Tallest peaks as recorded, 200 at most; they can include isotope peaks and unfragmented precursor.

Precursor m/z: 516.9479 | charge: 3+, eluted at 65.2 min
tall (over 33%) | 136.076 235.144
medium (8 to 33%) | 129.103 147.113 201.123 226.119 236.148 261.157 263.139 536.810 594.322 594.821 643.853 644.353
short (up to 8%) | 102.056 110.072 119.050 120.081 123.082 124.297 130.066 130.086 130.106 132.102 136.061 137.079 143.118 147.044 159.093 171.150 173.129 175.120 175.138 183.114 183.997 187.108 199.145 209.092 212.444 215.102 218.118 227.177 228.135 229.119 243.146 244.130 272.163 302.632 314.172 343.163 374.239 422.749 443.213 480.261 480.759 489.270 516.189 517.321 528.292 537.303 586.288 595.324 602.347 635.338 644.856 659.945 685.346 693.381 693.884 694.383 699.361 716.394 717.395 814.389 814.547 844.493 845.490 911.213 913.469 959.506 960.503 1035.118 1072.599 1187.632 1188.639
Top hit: YVVDIDKNIDINK
Estimated confidence: secure
PTMs: none; Intensity explained: 84%; Bonds covered: 12 of 12; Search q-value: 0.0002; Stretches of unproven order: none
Peak identities:
ion	m/z
y1-H2O+	129.103
y1-NH3+	130.086
y1-H2O+ 13C	130.106
imm(Y)	136.076
imm(Y) 13C	137.079
y1+	147.113
VV-CO internal	171.150
VD-CO internal	187.108
VV internal	199.145
DI-CO internal	201.123
VD internal	215.102
NI internal	228.135
DI internal	229.119
a2+	235.144
a2+ 13C	236.148
y2-H2O+	243.146
y2-NH3+	244.130
y2+	261.157
b2+	263.139
VVD internal	314.172
NID internal	343.163
y3+	374.239
y7++	422.749
VDID internal	443.213
y8++	480.261
y8++ 13C	480.759
y4+	489.270
y9-NH3++	528.292
y9++	536.810
y10++	594.322
y10++ 13C	594.821
y10++ 13C2	595.324
y5+	602.347
y11-NH3++	635.338
y11++	643.853
y11++ 13C	644.353
y11++ 13C2	644.856
y12++	693.381
y12++ 13C	693.884
y12++ 13C2	694.383
y6-NH3+	699.361
y6+	716.394
y6+ 13C	717.395
y7+	844.493
y7+ 13C	845.490
y8+	959.506
y8+ 13C	960.503
y9+	1072.599
y10+	1187.632
y10+ 13C	1188.639

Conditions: Sample source (organism): Marchantia polymorpha. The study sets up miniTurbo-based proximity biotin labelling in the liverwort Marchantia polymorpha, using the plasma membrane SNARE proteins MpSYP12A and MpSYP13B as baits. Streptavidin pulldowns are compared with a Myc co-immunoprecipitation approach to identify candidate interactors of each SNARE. The proteins underwent trypsin digestion. MS instrument: Q Exactive | fragmentation: HCD.